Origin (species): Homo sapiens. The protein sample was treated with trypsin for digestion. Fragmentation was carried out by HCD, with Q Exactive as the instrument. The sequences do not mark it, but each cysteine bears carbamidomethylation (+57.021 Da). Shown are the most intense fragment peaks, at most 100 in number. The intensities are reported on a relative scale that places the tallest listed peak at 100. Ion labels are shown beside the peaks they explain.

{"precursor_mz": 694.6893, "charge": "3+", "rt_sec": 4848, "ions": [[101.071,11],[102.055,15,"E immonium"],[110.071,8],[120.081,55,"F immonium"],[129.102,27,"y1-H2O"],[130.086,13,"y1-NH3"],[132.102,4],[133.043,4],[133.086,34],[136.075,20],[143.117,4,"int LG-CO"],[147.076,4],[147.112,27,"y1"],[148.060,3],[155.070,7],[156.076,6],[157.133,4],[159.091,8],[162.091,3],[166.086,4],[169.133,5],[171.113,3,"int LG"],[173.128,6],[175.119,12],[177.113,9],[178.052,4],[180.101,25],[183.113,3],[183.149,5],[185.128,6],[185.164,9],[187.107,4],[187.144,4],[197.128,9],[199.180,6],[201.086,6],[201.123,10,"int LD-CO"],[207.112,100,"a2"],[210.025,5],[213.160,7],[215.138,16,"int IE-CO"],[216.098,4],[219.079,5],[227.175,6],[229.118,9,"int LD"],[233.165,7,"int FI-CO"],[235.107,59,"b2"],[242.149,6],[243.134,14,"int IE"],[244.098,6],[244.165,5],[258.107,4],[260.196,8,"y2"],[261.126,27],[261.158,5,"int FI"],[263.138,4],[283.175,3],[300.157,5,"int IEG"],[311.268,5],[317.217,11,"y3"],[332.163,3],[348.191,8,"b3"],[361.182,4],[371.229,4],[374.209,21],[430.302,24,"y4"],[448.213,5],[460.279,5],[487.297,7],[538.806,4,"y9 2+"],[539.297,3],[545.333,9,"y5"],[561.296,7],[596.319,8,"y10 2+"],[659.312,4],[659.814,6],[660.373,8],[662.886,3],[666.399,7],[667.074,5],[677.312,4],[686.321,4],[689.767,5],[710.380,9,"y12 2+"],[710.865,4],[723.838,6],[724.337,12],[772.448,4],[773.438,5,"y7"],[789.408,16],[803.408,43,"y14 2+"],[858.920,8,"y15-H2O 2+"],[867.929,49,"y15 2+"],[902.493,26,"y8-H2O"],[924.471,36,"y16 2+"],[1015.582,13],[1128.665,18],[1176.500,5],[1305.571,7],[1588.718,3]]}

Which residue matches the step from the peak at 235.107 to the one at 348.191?
The spacing comes out at 113.084. That corresponds to leucine or isoleucine (L/I), residue mass 113.084.

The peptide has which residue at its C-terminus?
That is lysine (K).

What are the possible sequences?
1) SFIEGELDDRFLDDLGLK, probability 0.99